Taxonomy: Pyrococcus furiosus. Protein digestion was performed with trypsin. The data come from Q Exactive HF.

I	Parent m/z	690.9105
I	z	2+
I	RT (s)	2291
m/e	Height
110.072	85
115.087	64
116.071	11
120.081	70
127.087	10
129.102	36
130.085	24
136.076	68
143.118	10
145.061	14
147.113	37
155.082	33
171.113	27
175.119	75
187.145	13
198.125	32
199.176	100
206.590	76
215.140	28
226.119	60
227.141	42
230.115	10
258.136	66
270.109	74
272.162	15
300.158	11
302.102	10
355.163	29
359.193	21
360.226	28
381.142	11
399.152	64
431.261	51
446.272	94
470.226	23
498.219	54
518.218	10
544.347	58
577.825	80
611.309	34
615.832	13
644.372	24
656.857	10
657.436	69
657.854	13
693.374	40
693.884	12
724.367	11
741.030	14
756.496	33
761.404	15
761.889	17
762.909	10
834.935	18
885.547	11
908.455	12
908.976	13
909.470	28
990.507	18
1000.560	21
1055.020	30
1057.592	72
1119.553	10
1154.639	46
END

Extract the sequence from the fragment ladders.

A precursor at m/z 690.9105 with charge 2+ means a neutral mass of 1379.806 Da.

The y-ion series, read from the C-terminus, with a start of 19.018 (water plus a proton):
y1 147.113: +128.095 = K
y(n) 360.226: +213.113 = a gap (could be G + R, or N + V, in either order)
y(n) 431.261: +71.035 = A
y(n) 544.347: +113.086 = L/I
y(n) 657.436: +113.089 = L/I
y(n) 756.496: +99.060 = V
y(n) 885.547: +129.051 = E
y(n) 1000.560: +115.013 = D
y(n) 1057.592: +57.032 = G
y(n) 1154.639: +97.047 = P
From the final y ion to the whole peptide (MH+): 226.17 = perhaps L/I + L/I

What the steps support is <226.17>PGDEVLLA<213.113>K; they leave the rest open. Leu and Ile weigh the same, so both are written L.

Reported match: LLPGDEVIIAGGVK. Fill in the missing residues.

226.17 = LL (calculated 226.168)
213.113 = GGV (calculated 213.111)
Peptide mass: 1379.802 Da (calculated).

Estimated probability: 99%
Ion assignments:
y1-H2O 129.102
y1-NH3 130.085
y1 147.113
int. PGD 270.109
y4 360.226
int. PGDE 399.152
y5 431.261
int. PGDEV 498.219
y6 544.347
y12²⁺ 577.825
y7 657.436
y8 756.496
y9 885.547
y10 1000.560
y11 1057.592
y12 1154.639